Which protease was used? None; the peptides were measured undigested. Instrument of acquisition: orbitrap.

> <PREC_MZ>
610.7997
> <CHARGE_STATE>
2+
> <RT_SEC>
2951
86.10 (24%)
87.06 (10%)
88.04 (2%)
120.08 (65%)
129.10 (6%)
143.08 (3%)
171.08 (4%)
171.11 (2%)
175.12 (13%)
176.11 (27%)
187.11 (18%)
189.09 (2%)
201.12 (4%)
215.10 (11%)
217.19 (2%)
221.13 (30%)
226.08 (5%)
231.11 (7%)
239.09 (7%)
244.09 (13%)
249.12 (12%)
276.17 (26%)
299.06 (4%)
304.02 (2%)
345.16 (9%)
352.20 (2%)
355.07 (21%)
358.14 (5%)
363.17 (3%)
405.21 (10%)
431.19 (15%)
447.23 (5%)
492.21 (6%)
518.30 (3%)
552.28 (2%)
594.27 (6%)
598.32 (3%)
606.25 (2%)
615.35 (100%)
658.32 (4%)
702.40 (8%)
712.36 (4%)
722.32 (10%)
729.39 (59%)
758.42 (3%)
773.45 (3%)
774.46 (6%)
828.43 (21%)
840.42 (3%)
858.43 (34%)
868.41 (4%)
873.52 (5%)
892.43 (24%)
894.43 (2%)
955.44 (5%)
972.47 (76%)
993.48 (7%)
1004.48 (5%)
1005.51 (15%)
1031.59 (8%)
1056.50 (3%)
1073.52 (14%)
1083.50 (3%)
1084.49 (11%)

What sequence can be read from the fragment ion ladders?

With a charge of 2+, the precursor at m/z 610.7997 amounts to 1219.585 Da as a neutral molecule.

y ions: C-terminus first, starting mass water plus a proton (19.018):
y1 175.12: +156.10 = R
y2 276.17: +101.05 = T
y3 405.21: +129.04 = E
y4 518.30: +113.09 = L/I
y5 615.35: +97.05 = P
y6 729.39: +114.04 = N
y7 858.43: +129.04 = E
y8 972.47: +114.04 = N
y9 1073.52: +101.05 = T
What is left from the last y ion to MH+: 147.07 = F

With a proton (1.007) as the starting point, the b ladder from the N-terminus reads:
b2 249.12: +248.11 = possibly F + T (order not shown)
b3 363.17: +114.05 = N
b4 492.21: +129.04 = E
b5 606.25: +114.04 = N

Match: FTNENPLETR, calculated mass 1219.583 Da. Caveat: nothing in these steps tells L from I.

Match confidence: very strong, 99%
Ion assignments: y(1) (175.12) | y(2) (276.17) | y(3) (405.21) | y(4) (518.30) | y(5) (615.35) | y(6) (729.39) | y(7) (858.43) | y(8) (972.47) | y(9) (1073.52) | b(2) (249.12) | b(3) (363.17) | b(4) (492.21) | b(5) (606.25) | y(5)-NH3 (598.32) | y(6)-NH3 (712.36) | y(7)-H2O (840.42) | y(8)-NH3 (955.44) | y(9)-NH3 (1056.50) | b(2)-H2O (231.11) | b(3)-H2O (345.16) | a(2) (221.13) | NE-H2O internal (226.08) | NE internal (244.09) | NEN internal (358.14) | Imm-L/I (86.10) | Imm-N (87.06) | Imm-F (120.08)